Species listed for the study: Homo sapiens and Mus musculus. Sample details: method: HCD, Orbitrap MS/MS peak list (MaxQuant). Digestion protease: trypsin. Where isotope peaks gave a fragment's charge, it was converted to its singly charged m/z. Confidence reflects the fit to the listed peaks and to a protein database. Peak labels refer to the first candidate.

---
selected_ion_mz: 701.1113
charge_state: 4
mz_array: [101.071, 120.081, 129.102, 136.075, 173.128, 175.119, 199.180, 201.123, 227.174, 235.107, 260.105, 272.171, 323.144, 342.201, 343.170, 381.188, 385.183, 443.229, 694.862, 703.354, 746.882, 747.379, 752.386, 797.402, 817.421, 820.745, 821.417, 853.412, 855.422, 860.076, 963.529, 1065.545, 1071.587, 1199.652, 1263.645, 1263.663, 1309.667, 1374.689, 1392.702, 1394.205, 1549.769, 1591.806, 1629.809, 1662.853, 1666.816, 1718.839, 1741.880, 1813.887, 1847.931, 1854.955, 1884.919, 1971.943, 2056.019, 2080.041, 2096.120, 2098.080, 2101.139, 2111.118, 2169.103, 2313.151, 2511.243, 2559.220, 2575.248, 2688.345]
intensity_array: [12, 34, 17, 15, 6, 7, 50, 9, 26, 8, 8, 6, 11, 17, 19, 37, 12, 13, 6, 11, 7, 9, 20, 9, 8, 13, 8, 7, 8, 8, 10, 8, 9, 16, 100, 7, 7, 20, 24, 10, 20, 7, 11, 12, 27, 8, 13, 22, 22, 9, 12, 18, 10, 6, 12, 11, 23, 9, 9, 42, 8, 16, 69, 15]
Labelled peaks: no ion series assigned
Shortlist: unknown
Precursor neutral mass: 2800.416 Da